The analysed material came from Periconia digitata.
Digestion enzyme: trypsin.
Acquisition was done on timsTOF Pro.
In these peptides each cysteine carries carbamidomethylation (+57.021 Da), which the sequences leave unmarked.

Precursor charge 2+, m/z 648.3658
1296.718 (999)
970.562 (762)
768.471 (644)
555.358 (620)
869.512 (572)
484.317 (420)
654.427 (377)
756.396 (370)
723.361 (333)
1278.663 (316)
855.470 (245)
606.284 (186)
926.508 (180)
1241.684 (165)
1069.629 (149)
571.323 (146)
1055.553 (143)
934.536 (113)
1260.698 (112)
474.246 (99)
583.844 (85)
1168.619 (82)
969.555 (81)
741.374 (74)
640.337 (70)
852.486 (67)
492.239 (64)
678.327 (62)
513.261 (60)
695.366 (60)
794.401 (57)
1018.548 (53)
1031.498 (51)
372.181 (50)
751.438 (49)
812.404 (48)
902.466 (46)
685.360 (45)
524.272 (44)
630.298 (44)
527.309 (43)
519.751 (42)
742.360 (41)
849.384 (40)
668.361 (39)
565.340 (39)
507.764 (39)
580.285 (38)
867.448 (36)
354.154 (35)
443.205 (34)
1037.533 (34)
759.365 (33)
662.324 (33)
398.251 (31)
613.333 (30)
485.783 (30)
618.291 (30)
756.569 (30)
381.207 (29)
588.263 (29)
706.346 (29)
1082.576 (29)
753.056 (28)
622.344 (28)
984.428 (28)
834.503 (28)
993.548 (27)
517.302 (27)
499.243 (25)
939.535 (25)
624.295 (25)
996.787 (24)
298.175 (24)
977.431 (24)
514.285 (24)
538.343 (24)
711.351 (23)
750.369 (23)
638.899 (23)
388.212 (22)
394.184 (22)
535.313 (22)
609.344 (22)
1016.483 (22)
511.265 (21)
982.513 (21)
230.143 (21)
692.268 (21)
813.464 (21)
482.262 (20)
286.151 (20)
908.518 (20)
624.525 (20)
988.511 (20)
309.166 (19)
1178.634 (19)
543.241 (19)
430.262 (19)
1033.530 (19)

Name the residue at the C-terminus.
Residue: arginine (R).

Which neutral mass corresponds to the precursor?
Neutral mass: 1294.717 Da; formula: (m/z − 1.00728) × 2.

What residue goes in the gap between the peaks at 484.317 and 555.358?
The peaks are 71.041 apart, matching alanine (A) with residue mass 71.037.

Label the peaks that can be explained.
* 484.317 = y4
* 555.358 = y5 +A
* 654.427 = y6 +V
* 768.471 = y7 +N
* 869.512 = y8 +T
* 970.562 = y9 +T
* 485.783 = y9^2
* 1069.629 = y10 +V
* 535.313 = y10^2
* 583.844 = y11^2 +P
* 741.374 = b7
* 812.404 = b8 +A
* 751.438 = y7-NH3
* 852.486 = y8-NH3
* 624.295 = b6-H2O
* 723.361 = b7-H2O
* 794.401 = b8-H2O
* 298.175 = a3
* 513.261 = internal-PVTTN

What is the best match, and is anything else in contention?
1) EPVTTNVAPIVR, very strong, 99%

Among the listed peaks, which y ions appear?
y4, y5, y6, y7, y8, y9, y10 and y11.

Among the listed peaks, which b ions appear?
b7 and b8.